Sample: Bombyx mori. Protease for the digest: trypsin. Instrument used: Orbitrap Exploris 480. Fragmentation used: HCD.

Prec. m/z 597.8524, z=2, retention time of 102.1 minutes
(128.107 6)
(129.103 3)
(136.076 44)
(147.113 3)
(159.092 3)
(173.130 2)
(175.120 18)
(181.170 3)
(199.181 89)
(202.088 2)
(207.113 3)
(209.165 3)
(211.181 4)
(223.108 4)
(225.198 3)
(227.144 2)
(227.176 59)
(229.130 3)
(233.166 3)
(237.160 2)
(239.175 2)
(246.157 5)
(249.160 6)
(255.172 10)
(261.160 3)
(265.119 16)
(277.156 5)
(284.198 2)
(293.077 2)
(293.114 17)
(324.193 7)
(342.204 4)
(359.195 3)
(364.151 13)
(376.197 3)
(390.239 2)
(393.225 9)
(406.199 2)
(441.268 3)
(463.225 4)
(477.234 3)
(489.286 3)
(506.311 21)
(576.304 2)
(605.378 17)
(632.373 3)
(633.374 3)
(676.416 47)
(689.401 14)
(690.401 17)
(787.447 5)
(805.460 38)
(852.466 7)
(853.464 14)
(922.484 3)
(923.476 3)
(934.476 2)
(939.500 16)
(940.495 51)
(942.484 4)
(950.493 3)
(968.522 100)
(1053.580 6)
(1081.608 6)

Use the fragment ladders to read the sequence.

Since the precursor at m/z 597.8524 has charge 2+, its neutral mass is 1193.690 Da.

y ladder (C-terminus first), start = water + proton (19.018):
y1 175.120: +156.102 = R
y2 246.157: +71.037 = A
y3 393.225: +147.068 = F
y4 506.311: +113.086 = L/I
y5 605.378: +99.067 = V
y6 676.416: +71.038 = A
y7 805.460: +129.044 = E
y8 968.522: +163.062 = Y
y9 1081.608: +113.086 = L/I
Whole peptide (MH+) minus the last y ion: 113.09 = L/I

Take a proton (1.007) as the start and read the b series from the N-terminus:
b2 227.176: +226.169 = perhaps L/I + L/I
b3 390.239: +163.063 = Y

The peptide LIYEAVLFAR is the match, with a theoretical mass of 1193.681 Da. The steps do not tell L from I, so the letters chosen there are not shown by the ladders.

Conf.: 0.90
Matched peaks:
175.12,y1
246.16,y2
393.23,y3
506.31,y4
605.38,y5
676.42,y6
805.46,y7
968.52,y8
1081.61,y9
227.18,b2
390.24,b3
229.13,y2-NH3
376.20,y3-NH3
489.29,y4-NH3
787.45,y7-H2O
209.17,b2-H2O
199.18,a2
233.17,internal LF-CO
249.16,internal IY-CO
261.16,internal LF
265.12,internal YE-CO
277.16,internal IY
284.20,internal AVL
293.11,internal YE
364.15,internal YEA
406.20,internal IYE
477.23,internal IYEA
136.08,Imm-Y